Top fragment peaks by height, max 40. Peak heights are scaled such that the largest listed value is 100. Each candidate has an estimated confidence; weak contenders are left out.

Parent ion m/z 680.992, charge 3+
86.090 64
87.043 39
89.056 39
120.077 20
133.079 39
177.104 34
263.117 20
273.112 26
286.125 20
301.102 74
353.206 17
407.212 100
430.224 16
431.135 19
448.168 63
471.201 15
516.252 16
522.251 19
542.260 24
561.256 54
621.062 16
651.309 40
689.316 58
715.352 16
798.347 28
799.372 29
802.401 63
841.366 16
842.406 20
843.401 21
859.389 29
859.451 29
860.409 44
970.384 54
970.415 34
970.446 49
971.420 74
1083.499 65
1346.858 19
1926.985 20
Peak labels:
120.077: imm. F
522.251: y4
542.260: y9^2
561.256: b4
651.309: y5
689.316: b5
798.347: y6
802.401: b6
842.406: b7-NH3
970.415: y8
1083.499: y9
Call: (cam)-NEFLQLGVLGDFEDPYK, probability 50%; alternatively NE(cam)FLQLGVLGDFEDPYK, probability 25%
Localization is not certain.
Observed mass: 2039.954 Da

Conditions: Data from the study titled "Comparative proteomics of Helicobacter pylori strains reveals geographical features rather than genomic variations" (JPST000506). Recorded for this sample: organism: Helicobacter pylori. The proteins were cleaved with trypsin.